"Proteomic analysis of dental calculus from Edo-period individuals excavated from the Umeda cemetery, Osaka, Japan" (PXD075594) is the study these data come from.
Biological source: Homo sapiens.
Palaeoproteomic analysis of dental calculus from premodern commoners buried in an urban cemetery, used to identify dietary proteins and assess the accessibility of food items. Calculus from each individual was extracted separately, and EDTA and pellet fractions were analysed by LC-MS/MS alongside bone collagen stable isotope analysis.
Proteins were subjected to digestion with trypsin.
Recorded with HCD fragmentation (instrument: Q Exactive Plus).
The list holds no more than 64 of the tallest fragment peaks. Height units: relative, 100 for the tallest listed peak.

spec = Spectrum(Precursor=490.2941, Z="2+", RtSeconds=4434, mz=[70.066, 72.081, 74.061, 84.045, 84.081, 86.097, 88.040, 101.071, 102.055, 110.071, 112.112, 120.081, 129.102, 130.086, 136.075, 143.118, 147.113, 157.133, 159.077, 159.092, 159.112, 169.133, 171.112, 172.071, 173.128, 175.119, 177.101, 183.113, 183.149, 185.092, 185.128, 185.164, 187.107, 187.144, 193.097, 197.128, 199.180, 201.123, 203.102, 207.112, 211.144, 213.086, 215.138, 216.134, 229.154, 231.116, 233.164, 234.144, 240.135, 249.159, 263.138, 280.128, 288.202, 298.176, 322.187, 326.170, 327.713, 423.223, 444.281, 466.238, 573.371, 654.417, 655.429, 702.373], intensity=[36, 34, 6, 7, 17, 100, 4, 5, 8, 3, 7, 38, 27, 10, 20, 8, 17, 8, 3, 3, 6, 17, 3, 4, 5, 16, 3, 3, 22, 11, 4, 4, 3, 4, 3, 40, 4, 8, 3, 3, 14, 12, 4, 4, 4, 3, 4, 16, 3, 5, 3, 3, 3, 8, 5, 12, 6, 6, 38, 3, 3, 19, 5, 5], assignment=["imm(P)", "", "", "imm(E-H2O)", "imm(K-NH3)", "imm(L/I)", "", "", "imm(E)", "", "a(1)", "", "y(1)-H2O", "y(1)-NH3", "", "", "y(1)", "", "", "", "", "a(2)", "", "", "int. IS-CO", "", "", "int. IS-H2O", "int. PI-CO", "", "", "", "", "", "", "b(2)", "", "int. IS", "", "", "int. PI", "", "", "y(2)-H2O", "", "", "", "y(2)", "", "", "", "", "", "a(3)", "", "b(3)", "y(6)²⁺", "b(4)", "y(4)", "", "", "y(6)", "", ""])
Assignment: (+26.02)-LGEPIPISK
Estimated confidence: fairly confident, 85%
Monoisotopic mass: 978.5750 Da; Share of listed intensity explained: 62%; Protein match: Fumarylacetoacetase (FAH, P16930); Residues: 212-220; Taxon: Homo sapiens; Observed mass: 978.574 Da; Order not shown by the fragments: L1-G2, P6-I7